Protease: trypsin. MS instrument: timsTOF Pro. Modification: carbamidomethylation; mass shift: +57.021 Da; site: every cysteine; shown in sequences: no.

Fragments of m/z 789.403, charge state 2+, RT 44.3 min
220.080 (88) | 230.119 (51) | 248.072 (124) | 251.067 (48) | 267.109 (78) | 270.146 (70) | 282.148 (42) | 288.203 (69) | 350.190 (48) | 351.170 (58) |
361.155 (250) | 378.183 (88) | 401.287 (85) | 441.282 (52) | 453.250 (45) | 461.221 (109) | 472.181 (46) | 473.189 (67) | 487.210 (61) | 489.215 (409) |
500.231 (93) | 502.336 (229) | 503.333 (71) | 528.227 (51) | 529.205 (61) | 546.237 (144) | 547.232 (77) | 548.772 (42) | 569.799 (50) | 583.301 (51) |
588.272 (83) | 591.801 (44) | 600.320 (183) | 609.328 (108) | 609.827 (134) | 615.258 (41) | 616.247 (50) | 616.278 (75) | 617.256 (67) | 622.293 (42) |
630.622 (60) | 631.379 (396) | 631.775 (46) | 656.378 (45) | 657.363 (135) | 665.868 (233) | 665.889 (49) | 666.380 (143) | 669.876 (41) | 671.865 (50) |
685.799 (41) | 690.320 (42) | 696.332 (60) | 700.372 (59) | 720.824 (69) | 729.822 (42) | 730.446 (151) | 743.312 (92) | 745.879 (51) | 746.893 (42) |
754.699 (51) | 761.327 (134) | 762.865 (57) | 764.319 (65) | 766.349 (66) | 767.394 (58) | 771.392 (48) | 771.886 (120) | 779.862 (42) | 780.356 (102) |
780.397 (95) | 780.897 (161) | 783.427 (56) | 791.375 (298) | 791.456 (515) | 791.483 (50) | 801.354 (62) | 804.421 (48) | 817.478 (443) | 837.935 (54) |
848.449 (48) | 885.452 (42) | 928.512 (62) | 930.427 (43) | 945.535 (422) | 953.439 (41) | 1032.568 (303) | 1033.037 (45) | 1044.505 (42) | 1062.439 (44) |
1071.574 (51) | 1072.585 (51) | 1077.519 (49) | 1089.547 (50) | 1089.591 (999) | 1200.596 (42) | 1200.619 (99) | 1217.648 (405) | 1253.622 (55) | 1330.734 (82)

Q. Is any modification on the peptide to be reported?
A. None to report.

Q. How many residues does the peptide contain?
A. 14 residues.

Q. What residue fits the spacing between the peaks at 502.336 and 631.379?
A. The separation is 129.043, consistent with glutamate (E) at residue mass 129.043.

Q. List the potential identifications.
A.
1. SCLQGSQSVETIIR 0.99

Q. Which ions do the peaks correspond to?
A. [(248.072, "b2"), (288.203, "y2"), (361.155, "b3"), (401.287, "y3"), (461.221, "a4"), (472.181, "b4-NH3"), (489.215, "b4"), (502.336, "y4"), (528.227, "b5-H2O"), (529.205, "b5-NH3"), (546.237, "b5"), (600.320, "y11-H2O^2+"), (609.328, "y11^2+"), (609.827, "y11^2+ M+1"), (615.258, "b6-H2O"), (631.379, "y5"), (657.363, "y12-NH3^2+"), (665.868, "y12^2+"), (730.446, "y6"), (743.312, "b7-H2O"), (745.879, "y13^2+"), (761.327, "b7"), (780.397, "prec-H2O^2+"), (780.897, "prec-NH3^2+"), (817.478, "y7"), (928.512, "y8-NH3"), (945.535, "y8"), (1032.568, "y9"), (1071.574, "y10-H2O"), (1072.585, "y10-H2O M+1"), (1089.591, "y10"), (1200.619, "y11-NH3"), (1217.648, "y11"), (1330.734, "y12")]

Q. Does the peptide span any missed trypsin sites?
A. No missed sites.

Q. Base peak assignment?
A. It is y10 at m/z 1089.591: the last 10 residues (GSQSVETIIR), charge 1+.

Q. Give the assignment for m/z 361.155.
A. Ion: b3. m/z: 361.155. Corresponds to the first 3 residues (SCL), charge 1+.